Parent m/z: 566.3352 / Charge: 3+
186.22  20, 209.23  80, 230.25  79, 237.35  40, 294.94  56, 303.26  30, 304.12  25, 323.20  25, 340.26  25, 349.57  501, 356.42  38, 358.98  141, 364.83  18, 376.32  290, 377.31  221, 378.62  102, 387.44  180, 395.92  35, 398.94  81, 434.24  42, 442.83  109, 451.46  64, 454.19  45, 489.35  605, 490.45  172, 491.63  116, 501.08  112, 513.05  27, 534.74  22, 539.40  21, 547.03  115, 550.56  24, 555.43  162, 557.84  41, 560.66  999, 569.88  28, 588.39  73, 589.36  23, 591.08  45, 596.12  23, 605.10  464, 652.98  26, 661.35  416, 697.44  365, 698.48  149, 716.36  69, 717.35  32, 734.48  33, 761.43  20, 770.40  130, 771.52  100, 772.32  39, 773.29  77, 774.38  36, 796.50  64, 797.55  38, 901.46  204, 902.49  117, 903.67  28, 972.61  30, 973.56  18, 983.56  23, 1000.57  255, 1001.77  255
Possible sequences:
- (tmt)-FPNQGQVHALK(tmt) 99%
Precursor error: +0.7 ppm
Matched intensity: 70%
Cleavages seen: 7 of 10
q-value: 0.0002
Protein: FAD-dependent oxidoreductase (PAPYR_1887, A0ABQ8UW21)
Position in protein: 371-381
Taxon: Paratrimastix pyriformis
Neutral mass: 1695.984 Da
Marked peaks:
y4++	349.57
y1+	376.32
b5++	387.44
y5++	398.94
b6++	451.46
y2+	489.35
y2+ 13C	490.45
b7++	501.08
y8++	555.43
precursor-H2O+++	560.66
b3+	588.39
b3+ 13C	589.36
b9++	605.10
b10++ or y10++	661.35
y4+	697.44
y4+ 13C	698.48
b4+	716.36
b4+ 13C	717.35
y5+	796.50
y5+ 13C	797.55
b6+	901.46
b6+ 13C	902.49
b7-NH3+	983.56
b7+	1000.57

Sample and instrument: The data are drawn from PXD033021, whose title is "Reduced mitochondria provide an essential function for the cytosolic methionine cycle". Taxon: Paratrimastix pyriformis. Experimental condition: material: cells; tmt channels: differential centrifugation subcellular fractions (LOPIT). The sample was digested using trypsin. Recorded with CID fragmentation (instrument: Orbitrap Fusion). Expect fragment mass errors of up to 0.5 m/z.